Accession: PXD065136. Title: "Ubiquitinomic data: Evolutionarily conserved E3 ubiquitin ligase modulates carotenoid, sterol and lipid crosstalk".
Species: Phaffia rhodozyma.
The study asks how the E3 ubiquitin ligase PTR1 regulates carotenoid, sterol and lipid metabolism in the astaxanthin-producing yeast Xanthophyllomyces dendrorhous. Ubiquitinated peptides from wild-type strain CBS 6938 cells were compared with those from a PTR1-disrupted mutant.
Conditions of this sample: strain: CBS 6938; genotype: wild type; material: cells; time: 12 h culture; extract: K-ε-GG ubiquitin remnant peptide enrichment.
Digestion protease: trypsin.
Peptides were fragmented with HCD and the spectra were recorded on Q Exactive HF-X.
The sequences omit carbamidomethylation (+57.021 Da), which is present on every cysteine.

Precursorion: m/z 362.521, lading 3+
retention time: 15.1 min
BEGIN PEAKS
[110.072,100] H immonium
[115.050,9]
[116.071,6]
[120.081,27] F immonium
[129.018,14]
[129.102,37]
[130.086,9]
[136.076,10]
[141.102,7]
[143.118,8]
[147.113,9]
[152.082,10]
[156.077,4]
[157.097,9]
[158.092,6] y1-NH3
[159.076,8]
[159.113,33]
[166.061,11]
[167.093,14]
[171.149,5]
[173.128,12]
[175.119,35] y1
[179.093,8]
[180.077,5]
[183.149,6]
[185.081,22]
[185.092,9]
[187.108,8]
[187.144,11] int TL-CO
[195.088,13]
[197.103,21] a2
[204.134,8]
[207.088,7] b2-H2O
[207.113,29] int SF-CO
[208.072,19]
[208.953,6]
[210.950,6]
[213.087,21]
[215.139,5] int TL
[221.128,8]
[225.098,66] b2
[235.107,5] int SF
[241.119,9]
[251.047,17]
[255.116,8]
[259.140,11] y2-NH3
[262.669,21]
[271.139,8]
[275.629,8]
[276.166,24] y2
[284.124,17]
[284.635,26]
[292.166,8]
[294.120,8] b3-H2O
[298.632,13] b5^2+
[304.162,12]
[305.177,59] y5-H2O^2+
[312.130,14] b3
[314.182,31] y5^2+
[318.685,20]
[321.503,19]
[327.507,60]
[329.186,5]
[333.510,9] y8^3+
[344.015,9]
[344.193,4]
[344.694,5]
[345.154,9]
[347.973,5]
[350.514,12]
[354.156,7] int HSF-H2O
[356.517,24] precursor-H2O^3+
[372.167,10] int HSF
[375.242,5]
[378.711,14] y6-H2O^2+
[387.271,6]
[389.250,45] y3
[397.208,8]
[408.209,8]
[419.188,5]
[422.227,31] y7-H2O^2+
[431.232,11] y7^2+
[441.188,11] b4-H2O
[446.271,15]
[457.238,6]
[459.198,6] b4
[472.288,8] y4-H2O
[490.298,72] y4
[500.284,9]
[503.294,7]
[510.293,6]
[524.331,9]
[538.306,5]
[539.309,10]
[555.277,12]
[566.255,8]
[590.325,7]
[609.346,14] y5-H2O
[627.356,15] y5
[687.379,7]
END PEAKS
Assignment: SHSFHTLTR - almost certain, 99%
Chemical formula: C47H72N16O14
Matched intensity: 49%
Bond coverage: 8 of 8
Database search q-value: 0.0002
Organism: Phaffia rhodozyma
Order not shown by the fragments: none